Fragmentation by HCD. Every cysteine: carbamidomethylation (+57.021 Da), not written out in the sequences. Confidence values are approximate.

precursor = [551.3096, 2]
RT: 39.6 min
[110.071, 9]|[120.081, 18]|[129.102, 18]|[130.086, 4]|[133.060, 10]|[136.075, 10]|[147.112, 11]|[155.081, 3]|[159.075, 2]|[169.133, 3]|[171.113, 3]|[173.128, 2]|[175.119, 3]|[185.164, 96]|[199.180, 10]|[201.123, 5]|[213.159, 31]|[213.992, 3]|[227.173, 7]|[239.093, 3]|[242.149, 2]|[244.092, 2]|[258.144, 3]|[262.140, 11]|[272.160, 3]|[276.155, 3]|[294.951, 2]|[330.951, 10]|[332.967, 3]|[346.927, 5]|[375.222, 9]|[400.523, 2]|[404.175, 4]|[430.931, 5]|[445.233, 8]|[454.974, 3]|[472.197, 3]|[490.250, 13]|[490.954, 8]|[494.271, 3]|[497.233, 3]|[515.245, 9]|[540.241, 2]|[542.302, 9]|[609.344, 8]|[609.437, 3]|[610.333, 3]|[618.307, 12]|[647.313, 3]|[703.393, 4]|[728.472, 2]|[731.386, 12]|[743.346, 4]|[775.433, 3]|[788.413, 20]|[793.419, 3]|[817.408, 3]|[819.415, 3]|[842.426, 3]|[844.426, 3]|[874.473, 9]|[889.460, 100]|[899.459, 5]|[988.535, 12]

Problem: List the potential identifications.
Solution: IVTGLQDIDK (secure, 99%)

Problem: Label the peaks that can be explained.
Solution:
147.112: y1+
262.140: y2+
375.222: y3+
490.250: y4+
618.307: y5+
731.386: y6+
788.413: y7+
889.460: y8+
445.233: y8++
988.535: y9+
213.159: b2+
129.102: y1-H2O+
130.086: y1-NH3+
185.164: a2+
542.302: precursor-H2O++
159.075: internal-TG
171.113: internal-GL
173.128: internal-VT-CO
201.123: internal-VT
242.149: internal-LQ
244.092: internal-QD
258.144: internal-VTG
272.160: internal-TGL

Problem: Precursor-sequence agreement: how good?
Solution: Expected m/z 551.3111; deviation -2.8 ppm.

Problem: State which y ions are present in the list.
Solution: y1, y2, y3, y4, y5, y6, y7, y8 and y9.